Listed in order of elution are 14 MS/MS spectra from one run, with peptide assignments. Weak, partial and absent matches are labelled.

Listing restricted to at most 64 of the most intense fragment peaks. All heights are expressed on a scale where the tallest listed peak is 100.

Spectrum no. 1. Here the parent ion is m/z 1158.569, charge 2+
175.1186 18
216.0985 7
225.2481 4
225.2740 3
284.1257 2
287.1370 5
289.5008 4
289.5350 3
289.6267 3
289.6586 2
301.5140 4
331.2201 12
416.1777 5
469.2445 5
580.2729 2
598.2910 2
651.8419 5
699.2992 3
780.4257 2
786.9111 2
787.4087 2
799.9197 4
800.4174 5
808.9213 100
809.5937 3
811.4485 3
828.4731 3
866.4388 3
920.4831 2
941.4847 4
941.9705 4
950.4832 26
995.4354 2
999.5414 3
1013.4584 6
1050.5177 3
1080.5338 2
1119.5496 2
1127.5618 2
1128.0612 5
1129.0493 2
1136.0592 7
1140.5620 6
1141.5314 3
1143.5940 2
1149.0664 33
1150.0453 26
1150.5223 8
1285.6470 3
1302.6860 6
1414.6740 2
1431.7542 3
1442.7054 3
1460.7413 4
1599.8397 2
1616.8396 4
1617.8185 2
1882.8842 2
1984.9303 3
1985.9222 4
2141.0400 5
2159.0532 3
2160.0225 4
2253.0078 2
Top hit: SQAEPADGKEGASASTPSLAERR via the M+1 peak (confidence 0.99)
Modified residues: none | Calculated monoisotopic mass: 2314.1149 Da | Observed mass: 2315.123 Da (M+1 peak)
Peak assignments:
y1: 175.1186
y2: 331.2201
y7: 828.4731
y13: 1302.6860
y13 2+: 651.8419
y15 2+: 780.4257
y16: 1616.8396
y16 2+: 808.9213
y17 2+: 866.4388
y19 2+: 950.4832
y21 2+: 1050.5177
b2: 216.0985
b3: 287.1370
b4: 416.1777
b7: 699.2992
b10: 1013.4584
b12: 1141.5314
b21: 1984.9303
b22: 2141.0400
y7-NH3: 811.4485
y9-NH3: 999.5414
y13-NH3: 1285.6470
y14-NH3: 1414.6740
y16-NH3: 1599.8397
y16-H2O 2+: 799.9197
y16-NH3 2+: 800.4174
y19-H2O 2+: 941.4847
y19-NH3 2+: 941.9705
b10-H2O: 995.4354
parent-H2O 2+: 1149.0664
int. PAD: 284.1257
int. PADGK: 469.2445
b21 iso1: 1985.9222

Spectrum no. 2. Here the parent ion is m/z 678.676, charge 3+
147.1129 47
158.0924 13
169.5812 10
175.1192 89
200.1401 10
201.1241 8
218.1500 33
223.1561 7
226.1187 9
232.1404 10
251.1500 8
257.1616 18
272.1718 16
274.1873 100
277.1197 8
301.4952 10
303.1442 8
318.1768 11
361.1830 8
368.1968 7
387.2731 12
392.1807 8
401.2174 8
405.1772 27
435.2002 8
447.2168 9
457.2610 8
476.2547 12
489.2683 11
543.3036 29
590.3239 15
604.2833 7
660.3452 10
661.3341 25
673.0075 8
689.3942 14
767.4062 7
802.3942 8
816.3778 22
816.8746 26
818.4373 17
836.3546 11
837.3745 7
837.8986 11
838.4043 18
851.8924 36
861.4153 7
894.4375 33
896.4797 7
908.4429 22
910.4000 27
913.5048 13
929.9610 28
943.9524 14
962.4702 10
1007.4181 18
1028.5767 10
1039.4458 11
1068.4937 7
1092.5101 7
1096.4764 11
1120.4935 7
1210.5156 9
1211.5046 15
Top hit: YRDGSQENGIPREEALAK via the M+1 peak (confidence 0.99)
Modified residues: none | Calculated monoisotopic mass: 2031.9974 Da | Observed mass: 2033.006 Da (M+1 peak)
Peak assignments:
y1: 147.1129
y2: 218.1500
y6: 660.3452
y8: 913.5048
y8 2+: 457.2610
b3: 435.2002
b7: 836.3546
b9: 1007.4181
b10: 1120.4935
b14 2+: 816.3778
b15 2+: 851.8924
b16 2+: 908.4429
b17 2+: 943.9524
y2-H2O: 200.1401
y2-NH3: 201.1241
y8-NH3: 896.4797
y11-H2O 2+: 590.3239
b2-NH3: 303.1442
a10: 1092.5101
b14 2+ iso1: 816.8746

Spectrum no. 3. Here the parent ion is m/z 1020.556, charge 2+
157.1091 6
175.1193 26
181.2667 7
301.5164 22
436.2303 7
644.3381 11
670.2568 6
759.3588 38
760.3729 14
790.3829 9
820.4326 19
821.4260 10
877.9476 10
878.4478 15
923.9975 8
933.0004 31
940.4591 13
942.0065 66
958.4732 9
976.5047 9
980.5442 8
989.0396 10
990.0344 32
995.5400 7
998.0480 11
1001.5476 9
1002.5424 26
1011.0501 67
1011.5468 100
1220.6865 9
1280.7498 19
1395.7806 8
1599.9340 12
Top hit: RIGTSEDTYIRPLAYKR via the M+1 peak (confidence 0.65)
Observed mass: 2039.097 Da (M+1 peak)
Peak assignments:
y1: 175.1193
y10: 1280.7498
y11: 1395.7806
y16 2+: 942.0065
b6: 644.3381
b7: 759.3588
b16 2+: 933.0004
y1-H2O: 157.1091
b16-H2O 2+: 923.9975
parent-H2O 2+: 1011.0501
parent-NH3 2+: 1011.5468

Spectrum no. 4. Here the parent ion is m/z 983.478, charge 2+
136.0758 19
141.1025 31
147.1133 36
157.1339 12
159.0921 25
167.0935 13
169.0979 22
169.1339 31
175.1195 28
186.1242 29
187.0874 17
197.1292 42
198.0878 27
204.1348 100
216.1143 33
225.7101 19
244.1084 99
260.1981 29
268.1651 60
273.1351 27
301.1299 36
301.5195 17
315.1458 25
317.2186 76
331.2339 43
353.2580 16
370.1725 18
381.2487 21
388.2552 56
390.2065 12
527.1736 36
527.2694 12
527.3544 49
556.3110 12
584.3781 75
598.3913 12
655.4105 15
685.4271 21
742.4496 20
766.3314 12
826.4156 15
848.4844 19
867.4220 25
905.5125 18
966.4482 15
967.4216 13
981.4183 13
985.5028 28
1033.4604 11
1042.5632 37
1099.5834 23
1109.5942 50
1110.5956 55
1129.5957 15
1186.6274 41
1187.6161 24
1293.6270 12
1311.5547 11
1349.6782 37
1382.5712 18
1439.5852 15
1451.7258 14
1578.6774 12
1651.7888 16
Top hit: unidentified
Observed mass: 1964.941 Da

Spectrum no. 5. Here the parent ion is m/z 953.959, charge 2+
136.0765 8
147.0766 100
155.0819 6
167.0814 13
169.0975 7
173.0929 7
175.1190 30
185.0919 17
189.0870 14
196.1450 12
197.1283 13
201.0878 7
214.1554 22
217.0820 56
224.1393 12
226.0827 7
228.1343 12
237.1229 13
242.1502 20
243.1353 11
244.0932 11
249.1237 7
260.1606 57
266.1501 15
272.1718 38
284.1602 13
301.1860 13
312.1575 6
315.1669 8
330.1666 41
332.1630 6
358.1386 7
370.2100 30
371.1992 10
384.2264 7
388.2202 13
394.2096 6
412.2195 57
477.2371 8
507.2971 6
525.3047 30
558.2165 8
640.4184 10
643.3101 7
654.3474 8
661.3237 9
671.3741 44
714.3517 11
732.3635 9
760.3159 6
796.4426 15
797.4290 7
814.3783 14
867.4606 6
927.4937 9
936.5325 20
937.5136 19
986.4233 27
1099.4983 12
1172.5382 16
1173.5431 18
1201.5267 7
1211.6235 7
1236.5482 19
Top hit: SEIFTTAEDNQPSVQIQ (confidence 0.90)
Modified residues: none | Calculated monoisotopic mass: 1905.8956 Da | Observed mass: 1905.903 Da | Termini: one end was not made by the enzyme
Peak assignments:
y1: 147.0766
y2: 260.1606
y3: 388.2202
y6: 671.3741
b2: 217.0820
b3: 330.1666
b4: 477.2371
b11: 1236.5482
y2-H2O: 242.1502
y2-NH3: 243.1353
y3-H2O: 370.2100
y6-NH3: 654.3474
b3-H2O: 312.1575
b6-H2O: 661.3237
b7-H2O: 732.3635
a2: 189.0870
int. PSV-H2O: 266.1501
int. PSV: 284.1602
int. SVQ: 315.1669
int. DNQ: 358.1386
int. QPSV: 412.2195
int. PSVQI: 525.3047

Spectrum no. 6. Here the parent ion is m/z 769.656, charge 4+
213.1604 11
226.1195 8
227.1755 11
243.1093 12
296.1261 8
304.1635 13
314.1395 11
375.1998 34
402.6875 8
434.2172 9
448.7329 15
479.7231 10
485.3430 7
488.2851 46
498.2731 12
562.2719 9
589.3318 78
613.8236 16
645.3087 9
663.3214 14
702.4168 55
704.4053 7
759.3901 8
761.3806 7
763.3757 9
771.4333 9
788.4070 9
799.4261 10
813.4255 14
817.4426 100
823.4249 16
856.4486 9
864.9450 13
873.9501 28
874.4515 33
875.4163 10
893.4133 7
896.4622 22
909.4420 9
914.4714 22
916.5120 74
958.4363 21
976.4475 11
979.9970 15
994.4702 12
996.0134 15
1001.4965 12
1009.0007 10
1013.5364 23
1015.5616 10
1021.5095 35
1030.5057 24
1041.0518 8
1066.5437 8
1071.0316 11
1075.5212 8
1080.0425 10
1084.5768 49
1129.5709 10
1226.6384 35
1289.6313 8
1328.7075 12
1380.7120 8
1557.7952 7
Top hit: SALREQGATVAPGAAHGATPDTVVDLTLAER via the M+1 peak (confidence 0.99)
Modified residues: none | Calculated monoisotopic mass: 3073.5792 Da | Observed mass: 3074.595 Da (M+1 peak)
Peak assignments:
y2: 304.1635
y3: 375.1998
y4: 488.2851
y5: 589.3318
y6: 702.4168
y7: 817.4426
y8: 916.5120
y12: 1328.7075
y15: 1557.7952
y20 2+: 996.0134
b8: 813.4255
b9: 914.4714
b10: 1013.5364
b11: 1084.5768
b15: 1380.7120
b16 2+: 759.3901
b18 2+: 823.4249
b19 2+: 873.9501
b21 2+: 979.9970
b22 2+: 1030.5057
b23 2+: 1080.0425
b24 2+: 1129.5709
y7-H2O: 799.4261
y17-H2O 2+: 874.4515
b9-H2O: 896.4622
b9-H2O 2+: 448.7329
b10-H2O 2+: 498.2731
b19-H2O 2+: 864.9450
b22-H2O 2+: 1021.5095
b23-H2O 2+: 1071.0316
int. APG: 226.1195
int. PGAAH: 434.2172

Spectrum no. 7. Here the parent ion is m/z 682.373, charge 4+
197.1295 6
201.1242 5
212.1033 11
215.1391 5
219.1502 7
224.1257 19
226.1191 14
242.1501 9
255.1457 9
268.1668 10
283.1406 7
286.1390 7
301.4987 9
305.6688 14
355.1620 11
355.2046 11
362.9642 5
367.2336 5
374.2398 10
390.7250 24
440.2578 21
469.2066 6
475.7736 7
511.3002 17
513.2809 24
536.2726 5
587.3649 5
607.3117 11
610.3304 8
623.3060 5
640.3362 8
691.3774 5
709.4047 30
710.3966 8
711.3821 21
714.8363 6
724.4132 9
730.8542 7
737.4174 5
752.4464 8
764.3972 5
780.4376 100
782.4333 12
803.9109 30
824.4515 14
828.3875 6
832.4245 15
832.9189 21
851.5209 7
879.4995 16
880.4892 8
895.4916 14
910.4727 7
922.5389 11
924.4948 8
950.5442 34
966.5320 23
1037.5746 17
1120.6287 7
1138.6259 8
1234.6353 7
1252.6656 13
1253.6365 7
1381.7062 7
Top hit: [Carbamidomethyl]-RIGEPVAVALGPGAENTAAALAEHGAVK (confidence 0.70)
Observed mass: 2725.463 Da
Peak assignments:
y4: 374.2398
y5: 511.3002
y6: 640.3362
y7: 711.3821
y8: 824.4515
y9: 895.4916
y10: 966.5320
y11: 1037.5746
y12: 1138.6259
y13: 1252.6656
y14: 1381.7062
y17 2+: 803.9109
y17 3+: 536.2726
y18 2+: 832.4245
y20 2+: 924.4948
b4: 513.2809
b5: 610.3304
b5 2+: 305.6688
b6: 709.4047
b6 2+: 355.2046
b7: 780.4376
b7 2+: 390.7250
b8: 879.4995
b8 2+: 440.2578
b9: 950.5442
b9 2+: 475.7736
b11: 1120.6287
y6-NH3: 623.3060
y13-H2O: 1234.6353
b6-H2O: 691.3774
a7: 752.4464
int. PV: 197.1295
int. GPG: 212.1033
int. PGA: 226.1191
int. AVA: 242.1501
int. PVA: 268.1668
int. GPGA: 283.1406
int. PGAE: 355.1620
int. PVAV: 367.2336
int. PGAEN: 469.2066
y18 2+ iso1: 832.9189

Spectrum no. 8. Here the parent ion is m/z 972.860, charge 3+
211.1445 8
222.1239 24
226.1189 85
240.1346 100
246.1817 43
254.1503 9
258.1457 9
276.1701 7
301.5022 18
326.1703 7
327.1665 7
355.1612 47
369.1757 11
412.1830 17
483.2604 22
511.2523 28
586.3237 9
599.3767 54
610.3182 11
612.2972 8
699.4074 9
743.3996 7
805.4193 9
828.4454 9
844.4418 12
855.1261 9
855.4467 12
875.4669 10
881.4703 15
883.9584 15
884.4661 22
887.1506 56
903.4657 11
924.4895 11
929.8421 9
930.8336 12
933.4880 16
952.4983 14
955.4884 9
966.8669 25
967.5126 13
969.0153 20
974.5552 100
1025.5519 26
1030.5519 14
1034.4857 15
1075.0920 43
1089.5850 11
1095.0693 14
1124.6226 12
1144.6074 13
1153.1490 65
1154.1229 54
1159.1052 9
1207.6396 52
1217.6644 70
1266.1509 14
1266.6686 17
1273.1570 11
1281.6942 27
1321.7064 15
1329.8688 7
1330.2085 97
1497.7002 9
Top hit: EKPQEGVVLAVGPGRFEN[Ammonia-loss]GERLPLDVK (confidence 0.30)
Observed mass: 2915.558 Da
Peak assignments:
y2: 246.1817
y15 2+: 855.4467
y16 2+: 883.9584
y17 2+: 933.4880
y18 2+: 969.0153
y19 2+: 1025.5519
y20 2+: 1075.0920
y21 2+: 1124.6226
y22 2+: 1153.1490
y23 2+: 1217.6644
y24 2+: 1281.6942
y25 2+: 1330.2085
y25 3+: 887.1506
y26 3+: 929.8421
b2: 258.1457
b4: 483.2604
b5: 612.2972
y16-NH3 2+: 875.4669
y17-H2O 2+: 924.4895
y22-NH3 2+: 1144.6074
y24-NH3 2+: 1273.1570
y25-NH3 2+: 1321.7064
b2-H2O: 240.1346
parent-H2O 3+: 966.8669
int. LP: 211.1445
int. PQ: 226.1189
int. VGP: 254.1503
int. PLD: 326.1703
int. PQE: 355.1612
int. PQEG: 412.1830
int. PQEGV: 511.2523
int. PQEGVV: 610.3182
y16 2+ iso1: 884.4661

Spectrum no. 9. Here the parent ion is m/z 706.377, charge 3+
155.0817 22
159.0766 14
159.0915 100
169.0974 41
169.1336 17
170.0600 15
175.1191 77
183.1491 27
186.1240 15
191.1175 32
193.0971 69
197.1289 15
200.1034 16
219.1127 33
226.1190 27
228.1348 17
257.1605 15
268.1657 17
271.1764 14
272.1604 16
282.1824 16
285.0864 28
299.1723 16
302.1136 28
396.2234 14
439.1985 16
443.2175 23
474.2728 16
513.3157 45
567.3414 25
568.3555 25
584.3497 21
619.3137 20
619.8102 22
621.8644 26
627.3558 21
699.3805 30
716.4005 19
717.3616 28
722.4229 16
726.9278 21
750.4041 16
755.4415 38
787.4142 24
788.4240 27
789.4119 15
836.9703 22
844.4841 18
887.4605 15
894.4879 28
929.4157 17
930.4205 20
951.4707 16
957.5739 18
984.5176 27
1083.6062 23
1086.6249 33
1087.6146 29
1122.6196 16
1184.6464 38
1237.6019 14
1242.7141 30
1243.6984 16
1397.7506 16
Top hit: RQVLAPGITADFELDENAR via the M+2 peak (confidence 0.30)
Observed mass: 2116.109 Da (M+2 peak)
Peak assignments:
y1: 175.1191
y6: 717.3616
b5: 568.3555
b7: 722.4229
b11: 1122.6196

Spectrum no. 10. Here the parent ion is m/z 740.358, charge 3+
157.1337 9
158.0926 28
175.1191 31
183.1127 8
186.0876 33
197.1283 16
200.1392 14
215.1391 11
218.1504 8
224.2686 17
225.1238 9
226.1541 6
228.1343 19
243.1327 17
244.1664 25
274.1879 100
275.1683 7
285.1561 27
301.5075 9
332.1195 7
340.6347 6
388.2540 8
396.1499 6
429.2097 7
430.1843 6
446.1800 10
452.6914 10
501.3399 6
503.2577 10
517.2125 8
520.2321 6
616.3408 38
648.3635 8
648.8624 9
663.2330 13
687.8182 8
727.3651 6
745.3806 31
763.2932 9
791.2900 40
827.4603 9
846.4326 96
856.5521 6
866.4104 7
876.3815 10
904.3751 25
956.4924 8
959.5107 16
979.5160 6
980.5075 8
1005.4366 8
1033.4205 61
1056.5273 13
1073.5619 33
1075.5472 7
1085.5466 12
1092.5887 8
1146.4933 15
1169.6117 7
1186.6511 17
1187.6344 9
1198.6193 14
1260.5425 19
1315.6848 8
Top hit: RC[Carbamidomethyl]EGC[Carbamidomethyl]QLELNITEVND[Methyl]VR (confidence 0.65) / RC[Carbamidomethyl]EGC[Carbamidomethyl]QLELNITE[Methyl]VNDVR (confidence 0.10)
Too few site-determining ions to place the modification firmly.
Observed mass: 2218.052 Da
Peak assignments (best match):
y1: 175.1191
y2: 274.1879
y5: 616.3408
y6: 745.3806
y7: 846.4326
y8: 959.5107
y9: 1073.5619
y10: 1186.6511
y11: 1315.6848
b3: 446.1800
b5: 663.2330
b5 2+: 332.1195
b6: 791.2900
b6 2+: 396.1499
b7: 904.3751
b7 2+: 452.6914
b8: 1033.4205
b8 2+: 517.2125
b9: 1146.4933
b10: 1260.5425
y1-NH3: 158.0926
y6-H2O: 727.3651
y9-NH3: 1056.5273
y10-NH3: 1169.6117
a6: 763.2932
a7: 876.3815
int. IT-H2O: 197.1283
int. LN-CO: 200.1392
int. IT: 215.1391
int. LE-H2O: 225.1238
int. LN: 228.1343
int. LE: 243.1327

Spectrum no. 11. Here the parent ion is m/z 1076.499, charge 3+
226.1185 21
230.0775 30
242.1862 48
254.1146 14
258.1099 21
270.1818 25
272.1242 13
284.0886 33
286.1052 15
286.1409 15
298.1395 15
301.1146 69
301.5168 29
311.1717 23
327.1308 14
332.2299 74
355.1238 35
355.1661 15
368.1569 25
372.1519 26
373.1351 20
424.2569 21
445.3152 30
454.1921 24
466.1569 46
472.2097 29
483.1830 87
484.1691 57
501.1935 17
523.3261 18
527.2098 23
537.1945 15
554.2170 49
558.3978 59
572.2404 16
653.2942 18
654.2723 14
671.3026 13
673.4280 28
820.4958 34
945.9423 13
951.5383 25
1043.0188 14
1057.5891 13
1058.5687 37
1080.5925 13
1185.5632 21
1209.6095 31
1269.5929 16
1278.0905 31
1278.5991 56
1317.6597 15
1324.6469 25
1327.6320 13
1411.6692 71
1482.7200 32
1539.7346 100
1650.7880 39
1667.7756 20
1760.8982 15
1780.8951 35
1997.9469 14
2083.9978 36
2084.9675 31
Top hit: EAANDAVGEADVSSELQGASDEEMFDLIGKK via the M+2 peak (confidence 0.98)
Modified residues: none | Calculated monoisotopic mass: 3224.4667 Da | Observed mass: 3226.475 Da (M+2 peak)
Peak assignments:
y3: 332.2299
y4: 445.3152
y5: 558.3978
y6: 673.4280
y7: 820.4958
y8: 951.5383
y9: 1080.5925
y10: 1209.6095
y11: 1324.6469
y12: 1411.6692
y13: 1482.7200
y14: 1539.7346
y15: 1667.7756
y16: 1780.8951
y19: 2083.9978
y24 2+: 1278.0905
y25 2+: 1327.6320
b3: 272.1242
b5: 501.1935
b6: 572.2404
b7: 671.3026
y15-NH3: 1650.7880
y24-NH3 2+: 1269.5929
b3-H2O: 254.1146
b4-H2O: 368.1569
b5-H2O: 483.1830
b5-NH3: 484.1691
b6-H2O: 554.2170
b7-H2O: 653.2942
b7-NH3: 654.2723
int. ND: 230.0775
int. GEA: 258.1099
int. DAV: 286.1409
int. AND: 301.1146
int. AAND: 372.1519
int. GEAD: 373.1351
y24 2+ iso1: 1278.5991

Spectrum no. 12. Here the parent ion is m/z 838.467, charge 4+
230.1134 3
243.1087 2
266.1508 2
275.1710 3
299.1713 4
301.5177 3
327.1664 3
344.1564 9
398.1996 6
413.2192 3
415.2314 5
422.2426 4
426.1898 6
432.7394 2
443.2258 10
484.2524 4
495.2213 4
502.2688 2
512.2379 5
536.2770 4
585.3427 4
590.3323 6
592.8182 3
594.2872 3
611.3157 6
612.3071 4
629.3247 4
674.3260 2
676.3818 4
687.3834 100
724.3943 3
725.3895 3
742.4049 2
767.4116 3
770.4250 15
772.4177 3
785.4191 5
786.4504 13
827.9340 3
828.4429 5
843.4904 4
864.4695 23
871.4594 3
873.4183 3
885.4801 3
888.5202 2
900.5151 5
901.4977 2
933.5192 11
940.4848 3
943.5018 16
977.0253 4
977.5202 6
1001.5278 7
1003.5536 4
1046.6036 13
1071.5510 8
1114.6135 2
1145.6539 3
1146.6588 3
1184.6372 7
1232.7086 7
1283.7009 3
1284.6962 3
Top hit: VVAQMKDLDAIVIGQLDPATGVIHPPAQAPAGR via the M+2 peak (confidence 0.90)
Modified residues: none | Calculated monoisotopic mass: 3347.8024 Da | Observed mass: 3349.839 Da (M+2 peak)
Peak assignments:
y8: 767.4116
y9: 864.4695
y9 2+: 432.7394
y10: 1001.5278
y11: 1114.6135
y16 2+: 770.4250
y17 2+: 827.9340
y20 2+: 977.0253
b8: 885.4801
b10: 1071.5510
b10 2+: 536.2770
b11: 1184.6372
b11 2+: 592.8182
b12: 1283.7009
y7-NH3 2+: 327.1664
int. ATG: 230.1134
int. PPA: 266.1508
int. VAQ: 299.1713
y17 2+ iso1: 828.4429
y20 2+ iso1: 977.5202
b12 iso1: 1284.6962

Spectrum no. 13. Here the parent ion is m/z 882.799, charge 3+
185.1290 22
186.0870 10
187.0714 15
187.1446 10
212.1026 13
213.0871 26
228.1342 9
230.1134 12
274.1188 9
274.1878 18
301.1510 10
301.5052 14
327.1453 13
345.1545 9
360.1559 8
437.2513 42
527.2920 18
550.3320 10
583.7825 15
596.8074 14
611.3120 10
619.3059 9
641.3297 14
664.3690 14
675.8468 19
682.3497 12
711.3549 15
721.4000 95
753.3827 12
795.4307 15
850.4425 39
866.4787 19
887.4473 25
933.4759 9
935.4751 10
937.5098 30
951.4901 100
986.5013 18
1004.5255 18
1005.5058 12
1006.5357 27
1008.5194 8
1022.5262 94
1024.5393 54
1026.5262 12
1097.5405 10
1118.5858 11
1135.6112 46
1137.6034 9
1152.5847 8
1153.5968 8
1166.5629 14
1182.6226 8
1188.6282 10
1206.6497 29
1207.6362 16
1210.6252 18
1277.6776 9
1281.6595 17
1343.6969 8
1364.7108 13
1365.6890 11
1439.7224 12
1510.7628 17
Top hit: ALPDRLEAASWASAALATEGNIYVR via the M+1 peak (confidence 0.99)
Modified residues: none | Calculated monoisotopic mass: 2644.3609 Da | Observed mass: 2645.375 Da (M+1 peak)
Peak assignments:
y2: 274.1878
y3: 437.2513
y4: 550.3320
y5: 664.3690
y6: 721.4000
y7: 850.4425
y8: 951.4901
y9: 1022.5262
y10: 1135.6112
y11: 1206.6497
y12: 1277.6776
y13: 1364.7108
b2: 185.1290
b7: 795.4307
b8: 866.4787
b9: 937.5098
b10: 1024.5393
b11: 1210.6252
b12: 1281.6595
b12 2+: 641.3297
b14: 1439.7224
b15: 1510.7628
y8-H2O: 933.4759
y9-H2O: 1004.5255
y9-NH3: 1005.5058
y10-NH3: 1118.5858
y11-H2O: 1188.6282
b10-H2O: 1006.5357
b11-H2O 2+: 596.8074
b13-H2O 2+: 675.8468
b14-H2O 2+: 711.3549
a11: 1182.6226
int. EG: 187.0714
int. AAS-H2O: 212.1026
int. PD: 213.0871
int. NI: 228.1342
int. AAS: 230.1134
int. SW: 274.1188
int. ASAA: 301.1510
int. ASW-H2O: 327.1453
int. ASW: 345.1545
int. PDRLE: 611.3120
int. PDRLEA: 682.3497

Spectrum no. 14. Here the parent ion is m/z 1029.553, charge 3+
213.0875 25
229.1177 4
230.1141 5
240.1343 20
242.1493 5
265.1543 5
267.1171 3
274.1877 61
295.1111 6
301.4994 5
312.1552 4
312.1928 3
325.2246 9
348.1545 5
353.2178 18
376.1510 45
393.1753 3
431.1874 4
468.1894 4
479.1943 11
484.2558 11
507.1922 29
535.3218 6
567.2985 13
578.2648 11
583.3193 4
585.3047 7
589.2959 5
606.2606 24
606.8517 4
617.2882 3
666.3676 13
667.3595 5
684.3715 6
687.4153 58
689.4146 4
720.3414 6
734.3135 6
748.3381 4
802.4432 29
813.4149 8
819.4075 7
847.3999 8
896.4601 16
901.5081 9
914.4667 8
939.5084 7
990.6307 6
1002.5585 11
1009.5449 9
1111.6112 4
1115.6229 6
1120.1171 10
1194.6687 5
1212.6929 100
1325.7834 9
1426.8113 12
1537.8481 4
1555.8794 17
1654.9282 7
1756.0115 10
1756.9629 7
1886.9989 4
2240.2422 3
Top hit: AGLPDYMVPAALMTVETLPLTVN[Deamidated]GKLDVR via the M+1 peak (confidence 0.45)
Observed mass: 3085.637 Da (M+1 peak)
Peak assignments:
y2: 274.1877
y6: 687.4153
y7: 802.4432
y8: 901.5081
y9: 1002.5585
y10: 1115.6229
y11: 1212.6929
y11 2+: 606.8517
y12: 1325.7834
y13: 1426.8113
y14: 1555.8794
y15: 1654.9282
y16: 1756.0115
y17: 1886.9989
y21 2+: 1120.1171
b3: 242.1493
b6: 617.2882
b7: 748.3381
b8: 847.3999
y11-H2O: 1194.6687
y14-H2O: 1537.8481
y21-NH3 2+: 1111.6112
a6: 589.2959
a7: 720.3414
a8: 819.4075
int. PD: 213.0875
int. VE: 229.1177
int. PAA: 240.1343
int. YM-CO: 267.1171
int. YM: 295.1111
int. TLP: 312.1928
int. PAAL: 353.2178
int. PDY: 376.1510
int. PAALM: 484.2558
int. PDYM: 507.1922
int. PAALMT: 585.3047
int. PDYMV: 606.2606

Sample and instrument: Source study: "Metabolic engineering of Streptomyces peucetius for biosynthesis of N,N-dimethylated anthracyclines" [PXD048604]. This sample is of Streptomyces peucetius subsp. caesius origin. Peptides were generated by digestion with trypsin. For these measurements the instrument was Q Exactive HF and fragmentation was done by HCD.